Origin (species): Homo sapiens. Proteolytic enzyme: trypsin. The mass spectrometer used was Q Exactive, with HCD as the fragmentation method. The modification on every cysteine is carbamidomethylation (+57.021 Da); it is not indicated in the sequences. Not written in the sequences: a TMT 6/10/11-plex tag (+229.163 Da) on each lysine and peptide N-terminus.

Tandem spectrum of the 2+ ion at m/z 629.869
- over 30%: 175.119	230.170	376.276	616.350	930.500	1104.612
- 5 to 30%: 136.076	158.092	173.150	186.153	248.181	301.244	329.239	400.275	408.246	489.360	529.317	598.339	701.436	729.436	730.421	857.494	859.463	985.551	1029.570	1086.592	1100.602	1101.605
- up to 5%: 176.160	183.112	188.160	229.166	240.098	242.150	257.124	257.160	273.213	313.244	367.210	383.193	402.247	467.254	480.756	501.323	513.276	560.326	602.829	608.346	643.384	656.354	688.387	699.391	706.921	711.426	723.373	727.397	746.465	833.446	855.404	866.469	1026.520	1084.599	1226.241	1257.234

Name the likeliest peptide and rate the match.
VAESLQQVR
ID confidence: firm, 99%
Runners-up: nothing close

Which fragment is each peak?
158.092: y1-NH3
175.119: y1
230.170: whole tag
242.150: internal-LQ
257.124: internal-QQ
257.160: y2-NH3
301.244: a1
329.239: b1
400.275: b2
402.247: y3
501.323: a3
513.276: y4-NH3
529.317: b3
598.339: b4-H2O
616.350: b4
643.384: y5
701.436: a5
711.426: b5-H2O
729.436: b5
730.421: y6
857.494: b6
859.463: y7
930.500: y8
985.551: b7

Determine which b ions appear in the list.
b1, b2, b3, b4, b5, b6 and b7.

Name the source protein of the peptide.
Signal transducer and activator of transcription 1-alpha/beta (STAT1, P42224), residues 266 to 274.

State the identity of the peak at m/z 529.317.
mz=529.317; ion=b3; description=the first 3 residues (VAE), charge 1+